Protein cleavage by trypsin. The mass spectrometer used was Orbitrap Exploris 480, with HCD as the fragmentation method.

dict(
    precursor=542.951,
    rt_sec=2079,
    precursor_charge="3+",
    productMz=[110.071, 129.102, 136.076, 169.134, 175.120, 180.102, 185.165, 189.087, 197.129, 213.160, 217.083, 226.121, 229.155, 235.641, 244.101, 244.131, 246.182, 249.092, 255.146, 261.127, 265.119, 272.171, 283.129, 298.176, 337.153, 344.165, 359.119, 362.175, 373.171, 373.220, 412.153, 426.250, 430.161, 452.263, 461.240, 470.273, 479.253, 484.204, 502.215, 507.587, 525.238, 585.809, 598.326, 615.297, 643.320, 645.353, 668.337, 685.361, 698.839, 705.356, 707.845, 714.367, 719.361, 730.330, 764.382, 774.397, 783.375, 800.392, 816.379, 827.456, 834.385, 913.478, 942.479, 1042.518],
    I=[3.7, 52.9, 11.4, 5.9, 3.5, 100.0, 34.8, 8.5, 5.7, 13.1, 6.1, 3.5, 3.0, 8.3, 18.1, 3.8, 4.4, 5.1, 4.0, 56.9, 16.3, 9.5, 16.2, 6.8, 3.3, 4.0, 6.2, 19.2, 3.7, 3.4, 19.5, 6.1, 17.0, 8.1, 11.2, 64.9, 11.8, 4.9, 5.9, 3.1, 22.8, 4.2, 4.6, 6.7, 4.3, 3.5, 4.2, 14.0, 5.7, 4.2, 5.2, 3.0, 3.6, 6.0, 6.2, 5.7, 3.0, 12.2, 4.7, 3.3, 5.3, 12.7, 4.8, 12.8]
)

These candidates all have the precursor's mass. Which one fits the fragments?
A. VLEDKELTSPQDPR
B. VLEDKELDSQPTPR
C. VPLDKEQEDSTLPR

Answer: B
Matched b and y ions: 12 for A, 18 for B and 4 for C.

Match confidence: 0.99
Explained peaks: 175.120 (y1) | 185.165 (a2) | 213.160 (b2) | 235.641 (y4^2+) | 255.146 (y2-NH3) | 272.171 (y2) | 373.171 (EDK internal) | 373.220 (y3) | 452.263 (y4-H2O) | 470.273 (y4) | 502.215 (EDKE internal) | 585.809 (y10^2+) | 598.326 (y5) | 643.320 (y11^2+) | 668.337 (y6-NH3) | 685.361 (y6) | 698.839 (y12-H2O^2+) | 707.845 (y12^2+) | 714.367 (b6) | 764.382 (y13^2+) | 783.375 (y7-NH3) | 800.392 (y7) | 827.456 (b7) | 913.478 (y8) | 942.479 (b8) | 1042.518 (y9)